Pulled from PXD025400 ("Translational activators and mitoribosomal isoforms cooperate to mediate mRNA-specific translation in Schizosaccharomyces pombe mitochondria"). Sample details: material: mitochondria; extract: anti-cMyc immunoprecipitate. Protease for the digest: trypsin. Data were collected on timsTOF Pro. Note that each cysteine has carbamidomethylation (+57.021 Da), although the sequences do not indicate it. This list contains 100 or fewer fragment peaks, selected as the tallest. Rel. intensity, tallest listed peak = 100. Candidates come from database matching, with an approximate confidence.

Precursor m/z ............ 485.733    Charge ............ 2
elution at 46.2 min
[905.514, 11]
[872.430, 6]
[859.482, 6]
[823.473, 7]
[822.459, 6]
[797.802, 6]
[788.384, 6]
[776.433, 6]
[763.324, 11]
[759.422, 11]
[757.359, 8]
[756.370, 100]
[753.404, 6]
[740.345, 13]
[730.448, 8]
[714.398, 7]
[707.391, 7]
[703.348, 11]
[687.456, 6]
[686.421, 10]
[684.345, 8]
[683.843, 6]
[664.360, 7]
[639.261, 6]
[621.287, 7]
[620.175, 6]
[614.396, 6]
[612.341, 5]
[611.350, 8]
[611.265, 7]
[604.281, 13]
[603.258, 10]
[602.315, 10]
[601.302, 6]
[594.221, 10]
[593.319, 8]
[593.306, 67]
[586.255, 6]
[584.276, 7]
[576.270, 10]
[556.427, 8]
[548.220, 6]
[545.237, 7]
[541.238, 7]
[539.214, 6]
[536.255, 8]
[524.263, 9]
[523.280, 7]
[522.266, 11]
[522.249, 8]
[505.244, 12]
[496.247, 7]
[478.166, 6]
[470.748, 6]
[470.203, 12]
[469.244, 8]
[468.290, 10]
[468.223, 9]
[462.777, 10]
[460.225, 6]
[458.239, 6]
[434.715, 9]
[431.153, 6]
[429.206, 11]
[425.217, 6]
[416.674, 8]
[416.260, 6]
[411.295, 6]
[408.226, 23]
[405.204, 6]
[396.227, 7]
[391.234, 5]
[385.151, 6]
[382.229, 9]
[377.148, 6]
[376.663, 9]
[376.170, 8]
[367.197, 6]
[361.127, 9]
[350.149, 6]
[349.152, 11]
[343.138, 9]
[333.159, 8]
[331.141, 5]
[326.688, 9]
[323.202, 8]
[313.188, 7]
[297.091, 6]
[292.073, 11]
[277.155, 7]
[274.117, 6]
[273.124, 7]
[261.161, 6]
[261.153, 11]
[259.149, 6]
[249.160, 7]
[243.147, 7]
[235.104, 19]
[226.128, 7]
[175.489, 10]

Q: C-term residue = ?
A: K = lysine.

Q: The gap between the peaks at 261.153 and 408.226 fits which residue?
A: Observed difference: 147.073. Matching residue: phenylalanine (F). Residue mass: 147.068.

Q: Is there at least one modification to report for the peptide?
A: Negative.

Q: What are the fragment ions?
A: y6 at 756.37, y5 at 593.31, y3 at 408.23, y4-NH3 at 505.24, y2 at 261.15, y4 at 522.27, YAN internal at 349.15, ANF internal at 333.16, y2-H2O at 243.15, b5-H2O at 545.24

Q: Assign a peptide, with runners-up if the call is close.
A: DVYANFNK
Match confidence: 99%
Other candidates: n/a

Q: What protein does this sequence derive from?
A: Nuclear control of ATPase protein 2 (nca2, O74963), residues 10 to 17.